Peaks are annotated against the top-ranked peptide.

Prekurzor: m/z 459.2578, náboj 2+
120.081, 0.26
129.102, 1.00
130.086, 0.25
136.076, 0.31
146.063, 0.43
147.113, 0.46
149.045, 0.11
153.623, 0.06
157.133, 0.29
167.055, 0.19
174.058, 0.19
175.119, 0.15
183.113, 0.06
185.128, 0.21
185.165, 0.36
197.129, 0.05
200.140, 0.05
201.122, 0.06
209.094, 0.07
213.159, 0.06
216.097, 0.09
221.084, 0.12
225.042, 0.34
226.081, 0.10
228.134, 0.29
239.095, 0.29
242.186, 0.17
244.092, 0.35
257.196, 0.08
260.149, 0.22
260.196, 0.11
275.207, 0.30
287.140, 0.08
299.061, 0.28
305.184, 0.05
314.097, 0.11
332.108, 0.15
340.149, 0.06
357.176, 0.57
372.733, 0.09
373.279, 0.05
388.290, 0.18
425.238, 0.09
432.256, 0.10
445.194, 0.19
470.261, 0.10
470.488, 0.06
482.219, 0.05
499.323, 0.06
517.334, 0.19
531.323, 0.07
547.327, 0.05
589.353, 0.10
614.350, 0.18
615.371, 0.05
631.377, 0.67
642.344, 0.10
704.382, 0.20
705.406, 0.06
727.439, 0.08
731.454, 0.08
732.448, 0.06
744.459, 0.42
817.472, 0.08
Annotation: 147.113 = y1, 275.207 = y2, 388.290 = y3, 517.334 = y4, 631.377 = y5, 744.459 = y6, 372.733 = y6++, 174.058 = b1, 287.140 = b2, 129.102 = y1-H2O, 130.086 = y1-NH3, 257.196 = y2-H2O, 499.323 = y4-H2O, 614.350 = y5-NH3, 727.439 = y6-NH3, 146.063 = a1, 357.176 = internal INE, 470.261 = internal INEL
Possible peptides:
1. (+42.01)-MINELKK (0.98)
PTMs: acetylation on the N-terminus
Molecular formula: C40H72N10O12S
Calculated mass: 916.5052 Da
Error: -4.5 ppm
Share of listed intensity explained: 45%
Backbone bonds with an ion: 6 of 6
Neutral mass: 916.501 Da
Residues whose order the peaks leave open: none

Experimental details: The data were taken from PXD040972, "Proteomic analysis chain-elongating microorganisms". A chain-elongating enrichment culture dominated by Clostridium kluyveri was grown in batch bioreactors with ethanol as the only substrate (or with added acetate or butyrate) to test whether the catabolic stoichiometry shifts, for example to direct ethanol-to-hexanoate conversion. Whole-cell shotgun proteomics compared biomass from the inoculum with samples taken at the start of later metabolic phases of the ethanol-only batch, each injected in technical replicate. Sample conditions: organism: Clostridium kluyveri-dominated enrichment culture; material: cell pellet; medium: mineral medium. Enzyme used for proteolysis: trypsin. Data were collected with HCD fragmentation on Q Exactive.